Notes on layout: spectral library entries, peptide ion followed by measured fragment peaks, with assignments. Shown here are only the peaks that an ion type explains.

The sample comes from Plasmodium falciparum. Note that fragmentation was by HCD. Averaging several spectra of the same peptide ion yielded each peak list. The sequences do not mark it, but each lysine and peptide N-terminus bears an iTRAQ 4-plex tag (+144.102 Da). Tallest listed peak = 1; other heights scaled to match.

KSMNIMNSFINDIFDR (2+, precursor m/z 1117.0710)
145.108; 0.17 (cleaved tag)
158.092; 0.07 (y1-NH3)
175.119; 1.00 (y1)
228.135; 0.04 (int. NI)
273.120; 0.08 (y2-NH3)
290.146; 0.07 (y2)
343.162; 0.08 (int. IND)
389.315; 0.04 (a1)
417.307; 0.11 (b1)
420.189; 0.09 (y3-NH3)
437.215; 0.14 (y3)
476.344; 0.05 (a2)
504.340; 0.09 (b2)
550.299; 0.75 (y4)
588.809; 0.07 (b8-H2O^2+)
597.814; 0.09 (b8^2+)
607.385; 0.10 (a3)
617.367; 0.07 (b3-H2O)
635.380; 0.10 (b3)
648.300; 0.04 (y5-NH3)
662.343; 0.08 (b9-H2O^2+)
665.327; 0.24 (y5)
749.424; 0.64 (b4)
779.370; 0.12 (y6)
834.513; 0.16 (a5)
862.508; 0.32 (b5)
993.547; 0.15 (b6)
1039.522; 0.08 (y8)
1107.587; 0.14 (b7)
1108.566; 0.45 (precursor-NH3^2+)
1126.552; 0.23 (y9)
1683.837; 0.05 (b12)
Reliability: 99%

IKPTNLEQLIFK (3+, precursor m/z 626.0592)
145.109; 0.12 (cleaved tag)
230.197; 0.03 (a1)
258.193; 0.03 (b1)
291.215; 0.48 (y1)
313.151; 0.03 (int. PTN)
355.744; 0.03 (b4-H2O^2+)
412.765; 0.07 (b5-H2O^2+)
421.770; 0.57 (b5^2+)
438.283; 1.00 (y2)
478.312; 0.29 (b6^2+)
502.395; 0.03 (a2)
530.390; 0.27 (b2)
533.829; 0.03 (b7-H2O^2+)
542.834; 0.50 (b7^2+)
551.369; 0.64 (y3)
585.348; 0.04 (int. KPTN)
597.857; 0.04 (b8-H2O^2+)
598.352; 0.11 (b8-NH3^2+)
606.863; 0.61 (b8^2+)
620.386; 0.09 (precursor-NH3^3+)
663.404; 0.03 (b9^2+)
664.452; 0.29 (y4)
683.337; 0.02 (int. PTNLEQ)
710.483; 0.02 (b4-H2O)
775.485; 0.11 (y5-NH3)
792.511; 0.10 (y5)
842.534; 0.21 (b5)
921.550; 0.04 (y6)
955.621; 0.05 (b6)
1084.660; 0.03 (b7)
Reliability: 99%

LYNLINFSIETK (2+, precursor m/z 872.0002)
136.076; 0.45 (imm(Y))
145.108; 0.40 (cleaved tag)
215.139; 0.10 (int. IE-CO)
228.135; 0.14 (int. NL)
230.199; 0.22 (a1)
243.134; 0.14 (int. IE)
258.195; 0.44 (b1)
291.215; 0.65 (y1)
392.264; 0.63 (y2)
421.258; 0.13 (b2)
503.297; 0.16 (y3-H2O)
507.306; 0.15 (a3)
521.307; 0.35 (y3)
535.300; 1.00 (b3)
620.392; 0.39 (a4)
634.390; 0.21 (y4)
648.385; 0.86 (b4)
721.426; 0.29 (y5)
761.474; 0.28 (b5)
863.490; 0.23 (precursor-NH3^2+)
868.493; 0.27 (y6)
875.512; 0.12 (b6)
982.535; 0.54 (y7)
1095.622; 0.44 (y8)
1208.699; 0.11 (y9)
1322.744; 0.11 (y10)
1485.809; 0.11 (y11)
Reliability: 99%

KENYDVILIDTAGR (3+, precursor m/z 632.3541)
136.075; 0.13 (imm(Y))
145.108; 0.08 (cleaved tag)
158.092; 0.06 (y1-NH3)
173.092; 0.02 (int. TA)
175.118; 0.11 (y1)
199.071; 0.02 (int. DT-H2O)
199.180; 0.08 (int. IL-CO)
201.123; 0.02 (int. ID-CO)
215.113; 0.05 (y2-NH3)
217.081; 0.02 (int. DT)
227.175; 0.04 (int. IL)
229.118; 0.02 (int. ID)
232.140; 0.02 (y2)
273.677; 0.03 (b2^2+)
286.152; 0.03 (y3-NH3)
303.177; 0.03 (y3)
330.165; 0.02 (int. IDT)
330.699; 0.11 (b3^2+)
387.198; 0.02 (y4-NH3)
404.225; 0.30 (y4)
412.230; 0.07 (b4^2+)
461.231; 0.04 (b5-NH3^2+)
469.744; 1.00 (b5^2+)
502.224; 0.02 (y5-NH3)
519.252; 0.12 (y5)
519.284; 0.06 (b6^2+)
519.780; 0.07 (b6^2+ iso1)
520.248; 0.03 (y5 iso1)
660.390; 0.04 (b3)
745.419; 0.17 (y7)
858.505; 0.06 (y8)
938.481; 0.15 (b5)
957.572; 0.02 (y9)
1037.548; 0.05 (b6)
Reliability: 99%

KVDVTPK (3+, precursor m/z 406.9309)
145.108; 0.09 (cleaved tag)
194.637; 0.06 (y2^2+)
209.157; 0.10 (b1^2+)
258.691; 0.05 (b2^2+)
291.215; 0.35 (y1)
316.204; 1.00 (b3^2+)
365.740; 0.06 (b4^2+)
370.258; 0.04 (y2-H2O)
388.267; 0.63 (y2)
400.928; 0.03 (precursor-H2O^3+)
416.263; 0.07 (b5^2+)
471.305; 0.02 (y3-H2O)
489.315; 0.06 (y3)
570.374; 0.02 (y4-H2O)
588.384; 0.06 (y4)
631.401; 0.11 (b3)
703.411; 0.02 (y5)
730.470; 0.03 (b4)
802.479; 0.01 (y6)
813.507; 0.01 (b5-H2O)
Reliability: 99%